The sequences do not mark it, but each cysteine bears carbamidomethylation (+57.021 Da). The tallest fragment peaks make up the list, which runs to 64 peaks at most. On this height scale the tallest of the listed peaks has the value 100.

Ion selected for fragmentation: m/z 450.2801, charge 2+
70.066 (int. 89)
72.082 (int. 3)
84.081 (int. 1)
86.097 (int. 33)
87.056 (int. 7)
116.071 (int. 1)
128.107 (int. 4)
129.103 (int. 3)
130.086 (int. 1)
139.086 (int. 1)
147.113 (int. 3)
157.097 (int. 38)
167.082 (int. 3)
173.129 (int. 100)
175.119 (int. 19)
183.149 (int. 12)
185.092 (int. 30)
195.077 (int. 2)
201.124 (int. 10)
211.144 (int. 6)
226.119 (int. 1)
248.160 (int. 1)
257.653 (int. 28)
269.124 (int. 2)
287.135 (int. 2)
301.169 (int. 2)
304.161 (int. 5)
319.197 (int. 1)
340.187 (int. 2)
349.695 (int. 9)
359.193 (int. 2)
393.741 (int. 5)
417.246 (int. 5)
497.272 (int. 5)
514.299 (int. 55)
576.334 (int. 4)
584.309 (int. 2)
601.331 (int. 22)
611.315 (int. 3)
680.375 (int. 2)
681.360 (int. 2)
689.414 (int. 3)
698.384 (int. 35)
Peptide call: IPLASVATK
Estimated probability: 99%
Modifications: none
Calculated monoisotopic mass: 898.5488 Da
Matched intensity: 31%
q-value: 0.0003
Observed mass: 898.546 Da
Stretches of unproven order: A4-V6
Fragment assignments: 70.066 = imm. P, 72.082 = imm. V, 84.081 = imm. K-NH3, 86.097 = imm. L/I, 129.103 = y1-H2O, 130.086 = y1-NH3, 147.113 = y1, 183.149 = a2, 201.124 = y4-NH3^2+, 211.144 = b2, 248.160 = y2, 319.197 = y3, 359.193 = int. SVAT, 393.741 = y8^2+, 576.334 = y6, 689.414 = y7

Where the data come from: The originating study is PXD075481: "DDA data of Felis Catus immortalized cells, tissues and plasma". Material from Felis catus was analysed. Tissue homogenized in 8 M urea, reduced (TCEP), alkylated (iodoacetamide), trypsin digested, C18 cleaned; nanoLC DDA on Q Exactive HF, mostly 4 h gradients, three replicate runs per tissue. Experimental condition: material: brain tissue; health: healthy. Digestion: trypsin. Fragmentation by HCD; spectra measured on Q Exactive HF.